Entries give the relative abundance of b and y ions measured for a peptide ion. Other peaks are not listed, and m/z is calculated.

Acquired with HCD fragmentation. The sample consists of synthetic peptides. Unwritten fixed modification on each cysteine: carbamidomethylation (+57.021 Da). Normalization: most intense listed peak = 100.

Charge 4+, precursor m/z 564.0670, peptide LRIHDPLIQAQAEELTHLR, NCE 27
423.25 [100] "b(7)++"
648.34 [96] "y(11)++"
704.88 [88] "y(12)++"
318.18 [87] "b(5)++"
635.36 [76] "b(5)+"
584.31 [70] "y(10)++"
366.71 [55] "b(6)++"
540.30 [53] "y(14)+++"
543.82 [52] "b(9)++"
479.80 [52] "b(8)++"
809.95 [48] "y(14)++"
897.48 [38] "y(7)+"
968.52 [38] "y(8)+"
845.50 [34] "b(7)+"
526.31 [32] "y(4)+"
425.26 [30] "y(3)+"
484.76 [23] "y(8)++"
807.93 [23] "b(14)++"
768.44 [22] "y(6)+"
643.37 [22] "b(11)++"
175.12 [19] "y(1)+"
678.89 [19] "b(12)++"
548.79 [17] "y(9)++"
743.41 [16] "b(13)++"
260.67 [15] "b(4)++"
639.39 [15] "y(5)+"
263.66 [13] "y(4)++"

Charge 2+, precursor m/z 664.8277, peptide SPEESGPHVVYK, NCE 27
621.31 [100] "y(11)++"
886.48 [66] "y(8)+"
310.18 [56] "y(2)+"
1015.52 [47] "y(9)+"
1019.48 [40] "b(10)+"
1144.56 [39] "y(10)+"
799.45 [39] "y(7)+"
409.24 [38] "y(3)+"
314.13 [34] "b(3)+"
920.41 [34] "b(9)+"
443.18 [34] "b(4)+"
185.09 [34] "b(2)+"
572.79 [29] "y(10)++"
147.11 [22] "y(1)+"
742.42 [22] "y(6)+"
1182.54 [19] "b(11)+"
530.21 [16] "b(5)+"
510.24 [15] "b(10)++"
821.34 [13] "b(8)+"
508.31 [11] "y(4)+"
460.71 [9] "b(9)++"
587.23 [6] "b(6)+"
591.77 [6] "b(11)++"
411.17 [6] "b(8)++"
645.37 [4] "y(5)+"
443.74 [2] "y(8)++"

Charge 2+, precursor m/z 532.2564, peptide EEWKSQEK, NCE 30
491.25 [100] "y(4)+"
805.42 [75] "y(6)+"
619.34 [63] "y(5)+"
403.21 [61] "y(6)++"
147.11 [41] "y(1)+"
259.09 [35] "b(2)+"
276.16 [10] "y(2)+"
467.74 [9] "y(7)++"
917.40 [8] "b(7)+"

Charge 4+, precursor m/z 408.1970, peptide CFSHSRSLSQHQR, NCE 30
441.56 [100] "y(11)+++"
549.79 [65] "y(9)++"
412.55 [64] "y(10)+++"
303.18 [57] "y(2)+"
175.12 [50] "y(1)+"
440.24 [48] "y(3)+"
618.32 [33] "y(10)++"
220.62 [23] "y(3)++"
655.33 [12] "y(5)+"
490.58 [11] "y(12)+++"
366.86 [11] "y(9)+++"
661.84 [9] "y(11)++"

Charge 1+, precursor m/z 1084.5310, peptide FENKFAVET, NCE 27
836.43 [100] "b(7)+"
737.36 [77] "b(6)+"
666.32 [67] "b(5)+"
965.47 [50] "b(8)+"
519.26 [38] "b(4)+"
808.42 [27] "y(7)+"
391.16 [19] "b(3)+"
277.12 [17] "b(2)+"
694.38 [11] "y(6)+"
937.46 [6] "y(8)+"
566.28 [1] "y(5)+"

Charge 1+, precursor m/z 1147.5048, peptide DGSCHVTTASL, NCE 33
557.18 [100] "b(5)+"
656.25 [96] "b(6)+"
757.29 [28] "b(7)+"
929.38 [15] "b(9)+"
858.34 [15] "b(8)+"
728.39 [8] "y(7)+"
1016.41 [7] "b(10)+"
492.27 [3] "y(5)+"
1032.48 [2] "y(10)+"
888.42 [1] "y(8)+"